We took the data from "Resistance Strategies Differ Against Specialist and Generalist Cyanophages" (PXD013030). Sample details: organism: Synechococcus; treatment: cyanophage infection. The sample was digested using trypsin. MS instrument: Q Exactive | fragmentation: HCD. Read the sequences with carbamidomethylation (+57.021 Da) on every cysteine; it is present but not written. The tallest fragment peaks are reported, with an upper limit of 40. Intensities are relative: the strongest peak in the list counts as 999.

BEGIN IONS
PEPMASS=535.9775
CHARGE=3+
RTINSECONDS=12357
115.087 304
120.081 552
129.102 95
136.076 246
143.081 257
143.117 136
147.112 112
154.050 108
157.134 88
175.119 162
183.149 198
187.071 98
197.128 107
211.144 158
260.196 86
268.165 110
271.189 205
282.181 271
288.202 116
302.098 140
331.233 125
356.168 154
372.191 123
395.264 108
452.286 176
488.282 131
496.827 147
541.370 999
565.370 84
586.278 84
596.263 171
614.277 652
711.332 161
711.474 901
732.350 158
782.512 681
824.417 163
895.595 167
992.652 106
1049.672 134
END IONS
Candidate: AAGEDLGPLAGLPLAIK, high, 99%
Calculated mass: 1604.9138 Da; Share of listed intensity explained: 76%
Ion assignments:
541.370 y5
711.474 y7
782.512 y8
614.277 b7
115.087 a2
282.181 internal PLA
143.081 b2
271.189 y5^2
183.149 internal PL-28
452.286 internal PLAGL
596.263 b7-18
895.595 y9
824.417 b9
711.332 b8
211.144 internal PL
496.827 y10^2
302.098 internal GED
1049.672 y11
331.233 y3
147.112 y1
268.165 internal LGP
395.264 internal LPLA
992.652 y10
187.071 internal GE
129.102 y1-18
260.196 y2
586.278 a7